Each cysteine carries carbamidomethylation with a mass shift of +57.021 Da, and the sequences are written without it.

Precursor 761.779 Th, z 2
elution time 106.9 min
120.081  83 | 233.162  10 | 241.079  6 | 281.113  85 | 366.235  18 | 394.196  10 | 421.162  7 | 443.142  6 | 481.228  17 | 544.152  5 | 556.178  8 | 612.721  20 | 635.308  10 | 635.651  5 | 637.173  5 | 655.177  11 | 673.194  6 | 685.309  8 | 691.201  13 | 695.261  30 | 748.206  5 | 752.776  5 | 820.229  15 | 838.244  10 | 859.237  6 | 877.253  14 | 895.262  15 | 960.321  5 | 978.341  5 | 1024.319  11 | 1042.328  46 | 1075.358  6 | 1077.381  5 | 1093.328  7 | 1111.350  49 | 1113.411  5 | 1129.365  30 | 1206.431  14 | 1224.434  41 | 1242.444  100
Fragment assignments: 120.081 (F immonium) | 241.079 (b2-H2O) | 281.113 (y2) | 394.196 (y3) | 443.142 (b4-H2O) | 481.228 (y4) | 673.194 (b6-H2O) | 685.309 (y6) | 691.201 (b6) | 752.776 (p-H2O^2+) | 820.229 (b7-H2O) | 838.244 (b7) | 877.253 (b8-H2O) | 895.262 (b8) | 1024.319 (b9-H2O) | 1042.328 (b9) | 1111.350 (b10-H2O) | 1129.365 (b10) | 1224.434 (b11-H2O) | 1242.444 (b11)
Likeliest peptide: EESDDDM[Oxidation]GFSLFD
How sure: near certain, 99%
Bond coverage: 6 of 12

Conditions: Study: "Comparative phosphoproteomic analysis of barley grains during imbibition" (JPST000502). Recorded for this sample: organism: Hordeum vulgare; strain: Golden Promise; material: embryo; extract: phosphopeptide enrichment (HAMMOC, titania). Proteolysis was carried out with trypsin. The data come from TripleTOF 5600.